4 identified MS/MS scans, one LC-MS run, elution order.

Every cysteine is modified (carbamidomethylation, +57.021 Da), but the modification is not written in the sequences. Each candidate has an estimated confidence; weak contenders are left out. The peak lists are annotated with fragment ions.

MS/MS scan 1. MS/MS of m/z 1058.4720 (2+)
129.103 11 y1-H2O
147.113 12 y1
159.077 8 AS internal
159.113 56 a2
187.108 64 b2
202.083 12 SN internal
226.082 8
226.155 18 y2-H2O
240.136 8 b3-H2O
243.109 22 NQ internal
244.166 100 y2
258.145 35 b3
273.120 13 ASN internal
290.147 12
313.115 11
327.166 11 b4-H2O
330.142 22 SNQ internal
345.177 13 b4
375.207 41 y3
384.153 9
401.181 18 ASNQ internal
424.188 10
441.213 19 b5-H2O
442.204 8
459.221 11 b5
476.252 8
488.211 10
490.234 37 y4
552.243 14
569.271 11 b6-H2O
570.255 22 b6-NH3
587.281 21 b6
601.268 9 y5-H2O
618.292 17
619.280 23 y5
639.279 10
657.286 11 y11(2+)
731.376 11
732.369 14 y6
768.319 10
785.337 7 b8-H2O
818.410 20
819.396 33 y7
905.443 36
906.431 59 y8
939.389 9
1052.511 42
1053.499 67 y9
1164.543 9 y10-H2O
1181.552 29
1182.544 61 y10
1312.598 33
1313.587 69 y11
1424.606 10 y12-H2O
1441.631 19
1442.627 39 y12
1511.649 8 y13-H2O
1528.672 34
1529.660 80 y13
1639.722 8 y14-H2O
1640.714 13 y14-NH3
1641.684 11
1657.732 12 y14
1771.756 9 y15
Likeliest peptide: SVASNQSEMEFSSLQ[Deamidated]DMPK
Est. probability: 99%
Share of listed intensity explained: 75%; Protein match: Cell cycle and apoptosis regulator protein 2 (CCAR2, Q8N163); Position in protein: 675-693; Protein's organism: Homo sapiens; Observed mass: 2114.929 Da; Residues whose order the peaks leave open: S1-V2

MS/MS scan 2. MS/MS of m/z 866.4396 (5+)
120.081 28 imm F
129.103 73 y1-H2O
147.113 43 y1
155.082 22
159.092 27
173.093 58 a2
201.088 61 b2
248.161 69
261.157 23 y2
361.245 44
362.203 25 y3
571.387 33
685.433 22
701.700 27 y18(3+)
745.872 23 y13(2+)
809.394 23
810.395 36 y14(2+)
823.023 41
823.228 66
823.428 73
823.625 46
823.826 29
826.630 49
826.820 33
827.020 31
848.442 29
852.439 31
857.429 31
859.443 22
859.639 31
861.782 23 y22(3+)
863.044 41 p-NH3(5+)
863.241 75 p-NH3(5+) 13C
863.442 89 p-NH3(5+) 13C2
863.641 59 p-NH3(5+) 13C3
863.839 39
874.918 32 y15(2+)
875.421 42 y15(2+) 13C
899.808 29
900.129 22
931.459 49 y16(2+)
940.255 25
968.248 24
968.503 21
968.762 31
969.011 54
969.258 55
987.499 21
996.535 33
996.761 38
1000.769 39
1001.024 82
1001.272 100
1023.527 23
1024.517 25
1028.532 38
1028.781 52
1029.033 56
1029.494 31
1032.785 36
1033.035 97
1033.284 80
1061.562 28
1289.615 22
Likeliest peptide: AEQQDSGRLYLENKIHTLELKLEESHNRFSATEVTNK
Est. probability: 90%
Share of listed intensity explained: 30%; Protein match: Cell cycle and apoptosis regulator protein 2 (CCAR2, Q8N163); Position in protein: 819-855; Protein's organism: Homo sapiens; Observed mass: 4327.162 Da; Residues whose order the peaks leave open: A1-E2, Q3-I15, H16-E19, L20-K21, S25-V34

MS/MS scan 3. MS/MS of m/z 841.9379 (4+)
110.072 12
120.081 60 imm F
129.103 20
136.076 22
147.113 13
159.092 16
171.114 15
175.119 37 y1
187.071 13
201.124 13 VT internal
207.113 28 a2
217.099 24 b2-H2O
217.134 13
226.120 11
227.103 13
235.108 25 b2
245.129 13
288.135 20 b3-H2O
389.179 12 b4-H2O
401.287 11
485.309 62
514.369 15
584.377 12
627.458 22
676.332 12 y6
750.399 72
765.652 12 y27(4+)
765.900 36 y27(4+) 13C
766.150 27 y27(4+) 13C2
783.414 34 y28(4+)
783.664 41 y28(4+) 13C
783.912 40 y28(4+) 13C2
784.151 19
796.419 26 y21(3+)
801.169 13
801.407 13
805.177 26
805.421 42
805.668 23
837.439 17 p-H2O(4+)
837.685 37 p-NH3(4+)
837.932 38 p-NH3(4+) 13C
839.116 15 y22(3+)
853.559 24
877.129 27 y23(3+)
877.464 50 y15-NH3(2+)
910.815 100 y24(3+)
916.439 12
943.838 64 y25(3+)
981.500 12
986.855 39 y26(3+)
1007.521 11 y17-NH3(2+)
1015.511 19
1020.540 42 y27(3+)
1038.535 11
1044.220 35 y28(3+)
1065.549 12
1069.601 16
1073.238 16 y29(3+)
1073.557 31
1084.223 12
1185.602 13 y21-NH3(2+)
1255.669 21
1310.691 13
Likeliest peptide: FSATEVTNKTLAAEMQELRVRLAEAEETAR
Est. probability: 90%
Share of listed intensity explained: 59%; Protein match: Cell cycle and apoptosis regulator protein 2 (CCAR2, Q8N163); Position in protein: 847-876; Protein's organism: Homo sapiens; Observed mass: 3363.722 Da; Residues whose order the peaks leave open: T10-E24, A25-A29

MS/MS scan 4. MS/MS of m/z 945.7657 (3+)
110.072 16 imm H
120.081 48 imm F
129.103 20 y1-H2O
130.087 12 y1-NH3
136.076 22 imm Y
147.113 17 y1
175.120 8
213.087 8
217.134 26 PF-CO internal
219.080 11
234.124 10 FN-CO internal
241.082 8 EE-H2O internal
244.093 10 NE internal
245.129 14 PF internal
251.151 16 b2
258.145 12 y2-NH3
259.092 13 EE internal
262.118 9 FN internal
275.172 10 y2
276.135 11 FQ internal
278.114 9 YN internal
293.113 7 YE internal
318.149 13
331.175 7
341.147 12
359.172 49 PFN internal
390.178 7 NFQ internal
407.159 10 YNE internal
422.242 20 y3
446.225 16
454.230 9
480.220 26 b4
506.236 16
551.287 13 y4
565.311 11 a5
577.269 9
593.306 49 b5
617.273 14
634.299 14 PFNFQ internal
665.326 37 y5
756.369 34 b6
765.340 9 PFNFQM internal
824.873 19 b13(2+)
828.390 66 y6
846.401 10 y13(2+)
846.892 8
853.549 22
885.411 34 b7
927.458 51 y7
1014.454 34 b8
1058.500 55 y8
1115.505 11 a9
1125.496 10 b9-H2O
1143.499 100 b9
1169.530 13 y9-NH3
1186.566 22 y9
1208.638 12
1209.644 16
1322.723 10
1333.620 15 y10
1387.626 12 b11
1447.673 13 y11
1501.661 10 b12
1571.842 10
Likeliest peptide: HLNDIYEEEPFNFQMVYNEFQK at M+1
Est. probability: 90%
Share of listed intensity explained: 84%; Protein match: Origin recognition complex subunit 4 (ORC4, O43929); Position in protein: 334-355; Protein's organism: Homo sapiens; Observed mass: 2834.275 Da (M+1 peak); Residues whose order the peaks leave open: H1-L2, N3-D4, P10-F11

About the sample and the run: Derived from Homo sapiens. Protease for the digest: trypsin. Fragmented by HCD.